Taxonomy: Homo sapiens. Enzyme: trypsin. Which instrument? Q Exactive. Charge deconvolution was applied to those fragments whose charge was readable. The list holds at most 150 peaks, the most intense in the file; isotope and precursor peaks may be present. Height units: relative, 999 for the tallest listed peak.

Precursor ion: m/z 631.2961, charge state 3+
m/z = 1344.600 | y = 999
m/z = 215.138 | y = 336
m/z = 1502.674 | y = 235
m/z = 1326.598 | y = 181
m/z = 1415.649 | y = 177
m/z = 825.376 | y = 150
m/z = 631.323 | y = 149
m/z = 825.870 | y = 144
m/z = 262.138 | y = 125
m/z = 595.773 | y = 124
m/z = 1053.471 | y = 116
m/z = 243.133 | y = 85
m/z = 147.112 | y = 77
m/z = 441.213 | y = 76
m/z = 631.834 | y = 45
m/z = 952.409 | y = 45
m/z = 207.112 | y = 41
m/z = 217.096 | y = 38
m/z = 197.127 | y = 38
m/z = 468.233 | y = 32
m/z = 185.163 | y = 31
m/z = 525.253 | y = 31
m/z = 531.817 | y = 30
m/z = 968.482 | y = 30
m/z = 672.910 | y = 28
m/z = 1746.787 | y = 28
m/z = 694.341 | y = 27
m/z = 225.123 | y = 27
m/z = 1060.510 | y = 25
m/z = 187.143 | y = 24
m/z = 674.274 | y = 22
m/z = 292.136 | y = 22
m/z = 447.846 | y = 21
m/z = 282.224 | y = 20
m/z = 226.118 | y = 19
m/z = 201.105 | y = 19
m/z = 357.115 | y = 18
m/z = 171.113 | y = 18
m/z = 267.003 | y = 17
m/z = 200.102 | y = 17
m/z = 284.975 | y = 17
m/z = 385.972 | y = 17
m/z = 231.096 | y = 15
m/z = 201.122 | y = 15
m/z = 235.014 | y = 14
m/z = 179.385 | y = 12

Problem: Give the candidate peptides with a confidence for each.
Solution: ELFSAPGHTEESMTIDK [99%]

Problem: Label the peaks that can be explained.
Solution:
y12+: 1344.600
a2+: 215.138
y14+: 1502.674
y12-H2O+: 1326.598
y13+: 1415.649
y15++: 825.376
y2+: 262.138
y10++: 595.773
y9+: 1053.471
b2+: 243.133
y1+: 147.112
y6+: 694.341
b2-H2O+: 225.123
int APG: 226.118
int TE: 231.096

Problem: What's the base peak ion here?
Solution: The ion observed at m/z 1344.600 is y12+. It represents the last 12 residues (PGHTEESMTIDK), charge 1+.

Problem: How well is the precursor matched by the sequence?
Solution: Against the calculated m/z of 631.2963, the error is -0.2 ppm.

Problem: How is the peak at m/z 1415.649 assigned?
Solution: m/z 1415.649 is labelled y13+, which refers to the last 13 residues (APGHTEESMTIDK), charge 1+.

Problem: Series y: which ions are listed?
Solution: y1, y2, y6, y9, y10, y12, y13, y14 and y15.